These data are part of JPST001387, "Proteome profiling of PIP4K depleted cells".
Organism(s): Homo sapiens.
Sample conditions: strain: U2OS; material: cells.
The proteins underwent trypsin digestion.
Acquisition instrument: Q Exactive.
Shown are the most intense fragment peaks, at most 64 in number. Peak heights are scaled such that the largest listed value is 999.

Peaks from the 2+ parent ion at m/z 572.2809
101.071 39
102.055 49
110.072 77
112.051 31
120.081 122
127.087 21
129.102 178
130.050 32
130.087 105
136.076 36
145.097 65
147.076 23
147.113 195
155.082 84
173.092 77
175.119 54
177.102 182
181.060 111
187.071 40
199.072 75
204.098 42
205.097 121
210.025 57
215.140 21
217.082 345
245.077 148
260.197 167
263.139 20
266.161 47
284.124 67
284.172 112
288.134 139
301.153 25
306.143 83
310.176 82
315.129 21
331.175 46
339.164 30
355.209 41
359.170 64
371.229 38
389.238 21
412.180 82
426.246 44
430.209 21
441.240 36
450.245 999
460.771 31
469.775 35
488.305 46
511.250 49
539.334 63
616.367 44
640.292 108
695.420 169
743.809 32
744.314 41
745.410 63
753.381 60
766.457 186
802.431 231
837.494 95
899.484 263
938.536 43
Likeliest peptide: DEPGEQVELK
P(correct): 99%
Runners-up: none
Mods: none
Elemental formula: C48H78N12O20
Error: +1.5 ppm
Share of listed intensity explained: 57%
Backbone bonds with an ion: 8 of 9
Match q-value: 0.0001
Protein match: Hypoxia up-regulated protein 1 (HYOU1, Q9Y4L1)
Location: 614-623
Protein's organism: Homo sapiens
Observed mass: 1142.547 Da
Residues whose order the peaks leave open: D1-E2
Fragment matches: 147.113 (y1), 260.197 (y2), 389.238 (y3), 488.305 (y4), 616.367 (y5), 745.410 (y6), 802.431 (y7), 899.484 (y8), 450.245 (y8^2), 245.077 (b2), 129.102 (y1-H2O), 130.087 (y1-NH3), 371.229 (y3-H2O), 441.240 (y8-H2O^2), 217.082 (a2), 127.087 (internal PG-CO), 155.082 (internal PG), 187.071 (internal GE), 284.124 (internal EPG), 315.129 (internal GEQ), 412.180 (internal PGEQ), 511.250 (internal PGEQV), 640.292 (internal PGEQVE), 101.071 (immonium Q), 102.055 (immonium E)